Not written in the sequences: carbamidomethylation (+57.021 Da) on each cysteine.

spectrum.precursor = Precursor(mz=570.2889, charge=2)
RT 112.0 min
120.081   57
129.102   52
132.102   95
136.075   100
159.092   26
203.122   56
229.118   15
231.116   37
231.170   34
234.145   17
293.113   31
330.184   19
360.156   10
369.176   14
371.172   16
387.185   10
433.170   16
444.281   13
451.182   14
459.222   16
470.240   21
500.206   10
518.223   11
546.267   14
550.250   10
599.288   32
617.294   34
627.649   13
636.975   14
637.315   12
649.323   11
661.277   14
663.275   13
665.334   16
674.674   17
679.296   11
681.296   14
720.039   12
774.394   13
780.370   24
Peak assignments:
ion	m/z
y1 +I	132.102
y2 +V	231.170
b2 +MV	231.116
b3 +V	330.184
b4 +E	459.222
b6 +SA	617.294
b6-H2O	599.288
a2	203.122
int. VE	229.118
int. YE	293.113
int. VESA	387.185
int. ESAY	451.182
immonium Y	136.075
Putative IDs:
* MVVESAYEVI - 0.99
Modified residues: none
Formula: C51H82N10O17S
Calculated monoisotopic mass: 1138.5580 Da
Intensity explained: 51%
Backbone bonds with an ion: 6 of 9
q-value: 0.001
Source protein: L-lactate dehydrogenase B chain (LDHB, P07195)
Location: 234-243
Species: Homo sapiens
Observed mass: 1138.563 Da
Peptide ends: one end was not made by the enzyme
Order not shown by the fragments: M1-V2, S5-A6, Y7-E8

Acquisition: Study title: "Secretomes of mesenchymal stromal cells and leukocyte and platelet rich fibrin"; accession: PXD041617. Sample source (organism): Homo sapiens. enzyme=trypsin. Instrument: LTQ Orbitrap Elite; fragmentation: HCD.